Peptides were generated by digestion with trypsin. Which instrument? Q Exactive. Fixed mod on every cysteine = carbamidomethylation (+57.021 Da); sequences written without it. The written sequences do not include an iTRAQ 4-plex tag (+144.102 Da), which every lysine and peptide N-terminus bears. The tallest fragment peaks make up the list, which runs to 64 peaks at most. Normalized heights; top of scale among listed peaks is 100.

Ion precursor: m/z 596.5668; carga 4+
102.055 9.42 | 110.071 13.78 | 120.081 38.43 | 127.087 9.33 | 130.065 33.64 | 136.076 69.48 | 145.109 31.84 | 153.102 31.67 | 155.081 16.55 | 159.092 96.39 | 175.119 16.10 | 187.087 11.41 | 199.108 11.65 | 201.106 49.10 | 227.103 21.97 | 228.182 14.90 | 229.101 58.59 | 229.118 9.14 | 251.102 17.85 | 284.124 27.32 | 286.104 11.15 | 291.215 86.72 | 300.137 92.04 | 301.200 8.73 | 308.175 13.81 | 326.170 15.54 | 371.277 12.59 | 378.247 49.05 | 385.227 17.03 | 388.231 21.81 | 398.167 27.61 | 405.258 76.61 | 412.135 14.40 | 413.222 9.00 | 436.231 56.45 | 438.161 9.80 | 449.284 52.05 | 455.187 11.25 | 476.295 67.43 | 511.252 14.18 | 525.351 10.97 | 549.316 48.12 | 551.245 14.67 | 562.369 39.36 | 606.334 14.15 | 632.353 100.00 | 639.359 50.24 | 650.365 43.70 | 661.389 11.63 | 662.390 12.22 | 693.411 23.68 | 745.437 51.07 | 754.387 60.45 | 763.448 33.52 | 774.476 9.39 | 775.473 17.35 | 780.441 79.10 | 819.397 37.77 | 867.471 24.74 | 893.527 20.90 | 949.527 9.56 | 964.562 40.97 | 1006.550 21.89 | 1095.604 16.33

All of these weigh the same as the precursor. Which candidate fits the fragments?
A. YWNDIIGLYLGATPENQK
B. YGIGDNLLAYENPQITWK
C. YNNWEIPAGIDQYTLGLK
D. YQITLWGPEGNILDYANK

YQITLWGPEGNILDYANK, option D. The b and y ions that match come to 2 for A, 3 for B, 2 for C and 13 for D.

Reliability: very high
Identified fragments: 291.215 [y1] | 405.258 [y2] | 476.295 [y3] | 639.359 [y4] | 754.387 [y5] | 867.471 [y6] | 308.175 [b1] | 436.231 [b2] | 549.316 [b3] | 650.365 [b4] | 763.448 [b5] | 949.527 [b6] | 1006.550 [b7] | 388.231 [y2-NH3] | 632.353 [b4-H2O] | 745.437 [b5-H2O] | 127.087 [int GP-CO] | 155.081 [int GP] | 199.108 [int PE-CO] | 227.103 [int PE] | 229.118 [int LD] | 284.124 [int GPE] | 398.167 [int PEGN] | 511.252 [int PEGNI] | 102.055 [E immonium] | 136.076 [Y immonium] | 159.092 [W immonium] | 145.109 [tag ion]